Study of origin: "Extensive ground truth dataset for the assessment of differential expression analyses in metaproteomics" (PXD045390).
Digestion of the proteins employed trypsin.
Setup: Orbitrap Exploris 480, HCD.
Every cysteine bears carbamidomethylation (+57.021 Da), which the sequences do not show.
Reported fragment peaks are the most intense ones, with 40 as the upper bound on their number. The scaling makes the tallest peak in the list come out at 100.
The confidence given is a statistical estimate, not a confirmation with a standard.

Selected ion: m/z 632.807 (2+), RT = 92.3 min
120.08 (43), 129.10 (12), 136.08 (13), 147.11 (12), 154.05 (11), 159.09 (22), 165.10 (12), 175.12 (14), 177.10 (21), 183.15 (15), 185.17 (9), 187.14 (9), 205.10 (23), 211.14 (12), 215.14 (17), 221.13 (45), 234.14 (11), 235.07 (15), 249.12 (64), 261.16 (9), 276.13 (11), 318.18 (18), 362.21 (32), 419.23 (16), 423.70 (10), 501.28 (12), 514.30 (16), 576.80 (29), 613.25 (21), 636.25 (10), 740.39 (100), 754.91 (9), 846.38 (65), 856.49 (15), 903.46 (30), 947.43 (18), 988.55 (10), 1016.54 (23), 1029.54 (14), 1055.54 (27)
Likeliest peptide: GFLTPLGDDN(deam)SK
Est. probability: 90%
Runners-up: -
Modifications: deamidation on N10
Chemical formula: C55H85N13O21
Measured neutral mass: 1263.599 Da
Order taken from the database: G1-F2, P5-L6, G7-N10
Peak labels: imm(F) (120.08); y1-H2O+ (129.10); y1+ (147.11); a2+ (177.10); b2+ (205.10); y2+ (234.14); b3+ (318.18); internal-FLT (362.21); b4+ (419.23); y8++ (423.70); internal-PLGDDN(deam) (613.25); y6+ (636.25); y8+ (846.38); y9+ (947.43)